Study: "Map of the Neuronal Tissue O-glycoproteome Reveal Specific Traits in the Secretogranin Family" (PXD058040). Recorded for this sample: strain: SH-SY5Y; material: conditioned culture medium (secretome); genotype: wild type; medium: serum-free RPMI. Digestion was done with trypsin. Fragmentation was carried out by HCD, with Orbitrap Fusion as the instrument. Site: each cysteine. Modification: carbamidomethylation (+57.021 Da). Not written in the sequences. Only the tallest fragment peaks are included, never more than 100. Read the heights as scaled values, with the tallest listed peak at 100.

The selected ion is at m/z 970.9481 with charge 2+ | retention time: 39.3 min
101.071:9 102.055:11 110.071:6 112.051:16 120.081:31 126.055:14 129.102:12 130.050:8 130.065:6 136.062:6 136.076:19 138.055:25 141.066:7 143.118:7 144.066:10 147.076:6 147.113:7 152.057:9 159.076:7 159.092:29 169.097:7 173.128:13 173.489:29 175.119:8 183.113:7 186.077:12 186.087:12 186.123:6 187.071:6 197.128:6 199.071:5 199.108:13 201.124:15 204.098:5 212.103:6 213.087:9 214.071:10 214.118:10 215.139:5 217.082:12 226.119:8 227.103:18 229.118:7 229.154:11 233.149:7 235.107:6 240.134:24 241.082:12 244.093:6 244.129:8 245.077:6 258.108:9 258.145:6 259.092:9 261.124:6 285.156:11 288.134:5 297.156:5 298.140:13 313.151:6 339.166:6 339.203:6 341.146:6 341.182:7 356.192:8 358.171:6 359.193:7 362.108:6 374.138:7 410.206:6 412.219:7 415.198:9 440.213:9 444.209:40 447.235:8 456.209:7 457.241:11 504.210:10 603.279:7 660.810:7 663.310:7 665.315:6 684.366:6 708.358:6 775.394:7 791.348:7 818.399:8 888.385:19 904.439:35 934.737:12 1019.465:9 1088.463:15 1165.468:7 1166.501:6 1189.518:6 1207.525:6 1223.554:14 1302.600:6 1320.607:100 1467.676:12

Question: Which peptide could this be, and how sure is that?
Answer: GTVTDFPGFDERADAETL
Confidence: very strong
Alternatives: none close

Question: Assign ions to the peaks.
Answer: 102.06 immonium E; 120.08 immonium F; 141.07 b2-18; 159.08 b2; 215.14 y2-18; 233.15 y2; 240.13 b3-18; 258.11 internal ADA; 258.15 b3; 341.18 b4-18; 359.19 b4; 456.21 b5-18; 603.28 b6-18; 660.81 y12(2+); 775.39 y7; 904.44 y8; 1019.47 y9; 1166.50 b11; 1223.55 y11; 1302.60 y12-18; 1320.61 y12; 1467.68 y13

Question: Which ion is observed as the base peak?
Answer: m/z 1320.607 is y12: the last 12 residues (PGFDERADAETL), charge 1+.

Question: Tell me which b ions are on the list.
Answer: b2, b3, b4 and b11.

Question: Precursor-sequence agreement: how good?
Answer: The calculated m/z is 970.9473, so the error is +0.9 ppm.